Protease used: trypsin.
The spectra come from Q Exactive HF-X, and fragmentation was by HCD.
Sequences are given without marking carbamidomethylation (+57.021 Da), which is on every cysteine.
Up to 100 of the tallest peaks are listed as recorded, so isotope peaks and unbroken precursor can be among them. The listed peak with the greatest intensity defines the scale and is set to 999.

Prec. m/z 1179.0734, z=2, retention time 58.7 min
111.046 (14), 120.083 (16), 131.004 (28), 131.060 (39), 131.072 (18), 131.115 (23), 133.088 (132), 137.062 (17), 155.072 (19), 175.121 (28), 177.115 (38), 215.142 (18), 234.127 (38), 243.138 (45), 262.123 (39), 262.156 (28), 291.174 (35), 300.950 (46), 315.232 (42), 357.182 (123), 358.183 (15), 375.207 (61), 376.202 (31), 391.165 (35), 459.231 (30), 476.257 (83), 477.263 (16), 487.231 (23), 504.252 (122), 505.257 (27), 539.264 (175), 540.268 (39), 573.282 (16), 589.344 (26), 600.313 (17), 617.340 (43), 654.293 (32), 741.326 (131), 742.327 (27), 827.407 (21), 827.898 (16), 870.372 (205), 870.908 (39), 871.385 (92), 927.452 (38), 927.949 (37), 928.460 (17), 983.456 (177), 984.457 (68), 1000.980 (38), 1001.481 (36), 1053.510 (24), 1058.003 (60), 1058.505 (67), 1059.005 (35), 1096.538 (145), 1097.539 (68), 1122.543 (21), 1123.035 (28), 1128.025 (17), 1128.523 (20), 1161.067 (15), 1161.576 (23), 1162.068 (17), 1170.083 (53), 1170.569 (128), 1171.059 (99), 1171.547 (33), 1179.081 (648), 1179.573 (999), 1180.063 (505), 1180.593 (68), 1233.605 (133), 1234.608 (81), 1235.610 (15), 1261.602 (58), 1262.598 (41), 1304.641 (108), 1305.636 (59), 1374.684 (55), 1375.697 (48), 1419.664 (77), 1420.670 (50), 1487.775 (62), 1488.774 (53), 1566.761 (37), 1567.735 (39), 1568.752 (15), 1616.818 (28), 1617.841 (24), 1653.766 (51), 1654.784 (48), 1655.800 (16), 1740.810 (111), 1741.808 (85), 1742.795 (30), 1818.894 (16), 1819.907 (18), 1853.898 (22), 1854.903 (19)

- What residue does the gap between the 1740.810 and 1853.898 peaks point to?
  A gap of 113.088 fits leucine or isoleucine (L/I), residue mass 113.084.

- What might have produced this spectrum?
  1. IENFLSSFDAHLIESDYNSR (99%)

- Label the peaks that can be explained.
  Imm-F: 120.083
y1: 175.121
a2: 215.142
int(NF-CO): 234.127
b2: 243.138
int(NF): 262.123
y2: 262.156
b3: 357.182
b3 isotope: 358.183
int(NFL): 375.207
y3: 376.202
int(ENF): 391.165
a4: 476.257
a4 isotope: 477.263
b4-NH3: 487.231
b4: 504.252
b4 isotope: 505.257
y4: 539.264
y4 isotope: 540.268
a5: 589.344
b5-NH3: 600.313
b5: 617.340
y5: 654.293
y6: 741.326
y6 isotope: 742.327
y7: 870.372
y15(2+): 870.908
y16(2+): 927.452
y16(2+) isotope: 927.949
y8: 983.456
y8 isotope: 984.457
y17(2+): 1000.980
y17(2+) isotope: 1001.481
b9: 1053.510
y18(2+): 1058.003
y18(2+) isotope: 1058.505
y18(2+) 2nd isotope: 1059.005
y9: 1096.538
y9 isotope: 1097.539
y19(2+): 1122.543
p-NH3(2+): 1170.569
y10: 1233.605
y10 isotope: 1234.608
y10 2nd isotope: 1235.610
b11: 1261.602
b11 isotope: 1262.598
y11: 1304.641
y11 isotope: 1305.636
b12: 1374.684
b12 isotope: 1375.697
y12: 1419.664
y12 isotope: 1420.670
b13: 1487.775
b13 isotope: 1488.774
b14: 1616.818
y14: 1653.766
y14 isotope: 1654.784
y14 2nd isotope: 1655.800
y15: 1740.810
y15 isotope: 1741.808
b16: 1818.894
b16 isotope: 1819.907
y16: 1853.898
y16 isotope: 1854.903